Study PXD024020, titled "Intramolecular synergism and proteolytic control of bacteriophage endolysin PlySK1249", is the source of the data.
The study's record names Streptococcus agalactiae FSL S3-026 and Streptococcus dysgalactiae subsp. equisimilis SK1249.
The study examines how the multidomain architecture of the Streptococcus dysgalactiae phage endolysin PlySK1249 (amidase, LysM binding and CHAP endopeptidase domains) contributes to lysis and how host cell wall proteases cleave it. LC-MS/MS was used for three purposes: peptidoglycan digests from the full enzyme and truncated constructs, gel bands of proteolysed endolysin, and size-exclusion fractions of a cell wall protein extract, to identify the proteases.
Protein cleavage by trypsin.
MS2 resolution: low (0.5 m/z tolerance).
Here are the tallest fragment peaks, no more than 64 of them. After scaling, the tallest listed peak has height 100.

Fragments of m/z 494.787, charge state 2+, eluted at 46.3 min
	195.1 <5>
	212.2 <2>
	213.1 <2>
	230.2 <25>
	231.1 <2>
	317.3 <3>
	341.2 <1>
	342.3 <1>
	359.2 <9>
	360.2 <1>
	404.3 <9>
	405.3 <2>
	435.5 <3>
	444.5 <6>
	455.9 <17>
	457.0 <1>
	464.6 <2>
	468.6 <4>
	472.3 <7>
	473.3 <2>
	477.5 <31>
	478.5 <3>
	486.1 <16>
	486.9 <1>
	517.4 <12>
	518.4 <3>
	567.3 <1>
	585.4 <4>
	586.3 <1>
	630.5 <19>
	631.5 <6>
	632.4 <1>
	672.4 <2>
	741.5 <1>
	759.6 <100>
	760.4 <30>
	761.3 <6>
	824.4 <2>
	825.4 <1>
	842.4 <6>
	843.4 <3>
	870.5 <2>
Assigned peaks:
* 212.2 = b2-18
* 230.2 = b2
* 317.3 = y3
* 341.2 = b3-18
* 359.2 = b3
* 360.2 = b3 isotope
* 404.3 = y4
* 405.3 = y4 isotope
* 472.3 = b4
* 473.3 = b4 isotope
* 486.1 = precursor-18(2+)
* 517.4 = y5
* 518.4 = y5 isotope
* 567.3 = b5-18
* 585.4 = b5
* 586.3 = b5 isotope
* 630.5 = y6
* 631.5 = y6 isotope
* 672.4 = b6
* 759.6 = y7
* 760.4 = y7 isotope
* 842.4 = b8
* 843.4 = b8 isotope
Possible sequences:
1. TQEILSGLK	99%
Mods: none; Molecular formula: C43H77N11O15; Monoisotopic mass: 987.5601 Da